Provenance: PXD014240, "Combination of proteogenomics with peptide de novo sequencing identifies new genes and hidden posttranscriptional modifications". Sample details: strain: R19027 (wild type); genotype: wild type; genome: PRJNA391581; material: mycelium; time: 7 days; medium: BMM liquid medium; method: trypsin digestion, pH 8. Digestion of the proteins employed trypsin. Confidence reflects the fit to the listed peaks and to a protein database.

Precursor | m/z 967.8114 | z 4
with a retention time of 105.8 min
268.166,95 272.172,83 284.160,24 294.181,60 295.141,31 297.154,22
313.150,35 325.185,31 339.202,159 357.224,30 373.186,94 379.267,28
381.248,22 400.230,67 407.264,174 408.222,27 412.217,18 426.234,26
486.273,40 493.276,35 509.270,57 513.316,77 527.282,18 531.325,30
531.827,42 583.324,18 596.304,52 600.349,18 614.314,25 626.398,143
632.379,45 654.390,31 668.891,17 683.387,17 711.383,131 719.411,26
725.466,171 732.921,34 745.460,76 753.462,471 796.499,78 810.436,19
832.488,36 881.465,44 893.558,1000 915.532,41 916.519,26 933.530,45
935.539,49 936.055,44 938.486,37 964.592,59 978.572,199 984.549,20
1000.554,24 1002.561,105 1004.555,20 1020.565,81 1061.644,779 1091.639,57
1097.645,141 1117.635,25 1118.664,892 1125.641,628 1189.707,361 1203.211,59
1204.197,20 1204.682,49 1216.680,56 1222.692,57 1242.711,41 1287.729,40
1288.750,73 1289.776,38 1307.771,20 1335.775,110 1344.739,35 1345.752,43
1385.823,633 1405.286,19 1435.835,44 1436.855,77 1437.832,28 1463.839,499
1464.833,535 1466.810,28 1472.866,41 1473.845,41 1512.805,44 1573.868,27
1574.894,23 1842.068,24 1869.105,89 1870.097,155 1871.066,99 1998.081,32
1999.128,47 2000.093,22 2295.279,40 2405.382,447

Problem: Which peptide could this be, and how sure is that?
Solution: LSRPSLVPQFPLQPPVIPQSLTSPVAGPAPAVLLQPR
Confidence: 99%
Could also be: none in contention

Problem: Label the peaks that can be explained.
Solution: 893.56 -> y_8, 1118.66 -> y_11, 1061.64 -> y_10, 1385.82 -> y_14, 1125.64 -> b_10, 1464.83 -> b_13 M+1, 1463.84 -> b_13, 753.46 -> b_7, 2405.38 -> y_24, 1189.71 -> y_12, 978.57 -> b_9, 407.26 -> internal PPVI, 725.47 -> y_6, 339.20 -> internal PLQ, 1870.10 -> b_17, 626.40 -> y_5, 1097.65 -> y_22-NH3++, 711.38 -> internal PQFPLQ, 1335.78 -> b_12, 268.17 -> internal PVA, 373.19 -> internal PQF, 272.17 -> y_2, 796.50 -> y_7, 513.32 -> y_4, 400.23 -> y_3, 294.18 -> internal PPV, 964.59 -> y_9, 1203.21 -> y_24++, 1222.69 -> b_11, 1204.68 -> b_11-H2O, 935.54 -> b_17++, 1999.13 -> y_20, 632.38 -> internal PLQPPV, 1435.84 -> a_13, 1472.87 -> y_15, 486.27 -> internal QFPL, 493.28 -> internal PVAGPA, 313.15 -> internal PQS, 325.19 -> internal VPQ, 295.14 -> internal PQS-H2O, 654.39 -> b_6, 357.22 -> b_3, 531.33 -> y_10++, 426.23 -> internal IPQS, 614.31 -> internal PQSLTS, 284.16 -> internal SPV, 381.25 -> internal PAVL, 297.15 -> internal AGPA, 583.32 -> internal PQFPL, 527.28 -> internal PQSLT

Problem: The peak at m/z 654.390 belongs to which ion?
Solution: m/z 654.390 = b_6; the first 6 residues (LSRPSL), charge 1+.

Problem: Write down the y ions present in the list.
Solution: y2, y3, y4, y5, y6, y7, y8, y9, y10, y11, y12, y14, y15, y20 and y24.

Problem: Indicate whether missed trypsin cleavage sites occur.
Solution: No site was missed.

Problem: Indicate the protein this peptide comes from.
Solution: DUF974 domain-containing protein (SMACR_12072, A0A8S8ZMU1), residues 24 to 60.